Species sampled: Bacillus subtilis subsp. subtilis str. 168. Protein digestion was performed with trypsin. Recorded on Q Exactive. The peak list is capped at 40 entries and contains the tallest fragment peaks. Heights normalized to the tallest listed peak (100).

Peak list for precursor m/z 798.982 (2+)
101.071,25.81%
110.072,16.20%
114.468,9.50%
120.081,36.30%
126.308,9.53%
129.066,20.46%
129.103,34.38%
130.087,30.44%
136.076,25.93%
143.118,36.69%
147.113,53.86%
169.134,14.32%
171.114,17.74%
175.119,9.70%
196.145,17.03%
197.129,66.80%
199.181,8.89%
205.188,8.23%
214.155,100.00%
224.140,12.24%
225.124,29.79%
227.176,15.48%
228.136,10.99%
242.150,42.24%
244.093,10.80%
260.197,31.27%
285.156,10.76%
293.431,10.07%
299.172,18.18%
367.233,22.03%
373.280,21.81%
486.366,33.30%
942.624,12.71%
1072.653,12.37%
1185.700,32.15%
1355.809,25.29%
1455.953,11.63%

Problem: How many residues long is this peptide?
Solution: It contains 14 residues.

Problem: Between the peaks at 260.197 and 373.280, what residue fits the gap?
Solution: It works out to 113.083, which fits leucine or isoleucine (L/I) (residue mass 113.084).

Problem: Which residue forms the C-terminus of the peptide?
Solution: Lysine (K)

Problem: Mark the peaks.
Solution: 101.071 a(1), 129.103 y(1)-H2O, 130.087 y(1)-NH3, 143.118 internal-LG-CO, 147.113 y(1), 171.114 internal-LG, 199.181 internal-LI-CO, 214.155 a(2), 224.140 b(2)-H2O, 225.124 b(2)-NH3, 227.176 internal-LI, 228.136 internal-LN, 242.150 b(2), 244.093 internal-NE, 260.197 y(2), 285.156 internal-GLN, 299.172 b(3), 373.280 y(3), 486.366 y(4), 942.624 y(8), 1185.700 y(10), 1355.809 y(12)

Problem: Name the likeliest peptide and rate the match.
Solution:
#1 QLGLNETELILLLK (prob. 99%)

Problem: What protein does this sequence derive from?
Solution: Replicative helicase loading/DNA remodeling protein DnaD (dnaD, P39787), residues 27 to 40.

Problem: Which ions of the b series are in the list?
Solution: b2 and b3.

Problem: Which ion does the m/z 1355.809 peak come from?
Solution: m/z 1355.809 is due to y(12), that is, the last 12 residues (GLNETELILLLK), charge 1+.

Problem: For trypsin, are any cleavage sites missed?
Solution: None.